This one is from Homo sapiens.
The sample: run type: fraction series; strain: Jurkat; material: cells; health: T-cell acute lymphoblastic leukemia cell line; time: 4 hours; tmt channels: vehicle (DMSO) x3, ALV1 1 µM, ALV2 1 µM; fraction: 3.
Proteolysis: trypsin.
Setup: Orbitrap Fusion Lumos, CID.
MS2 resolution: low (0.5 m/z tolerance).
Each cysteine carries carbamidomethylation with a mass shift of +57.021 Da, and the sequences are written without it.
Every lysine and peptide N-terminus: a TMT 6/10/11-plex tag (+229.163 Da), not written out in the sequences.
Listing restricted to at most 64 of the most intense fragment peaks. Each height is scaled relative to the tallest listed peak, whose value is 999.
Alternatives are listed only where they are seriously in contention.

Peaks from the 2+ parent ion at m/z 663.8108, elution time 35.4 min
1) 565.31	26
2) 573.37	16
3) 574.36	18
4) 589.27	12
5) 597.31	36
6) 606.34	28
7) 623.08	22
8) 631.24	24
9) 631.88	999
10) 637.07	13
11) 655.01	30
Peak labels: 655.01 p-H2O 2+
Potential peptides:
#1 SNM[+15.9949]CWLRD - 90%
Molecular formula: C52[13C]4H88N15[15N]O17S2 | Calculated mass: 1325.6059 Da | Share of listed intensity explained: 2% | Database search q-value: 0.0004 | Source protein: Mitochondrial-processing peptidase subunit beta (PMPCB, O75439) | Protein positions: 482-489 | Order taken from the database: S1-D8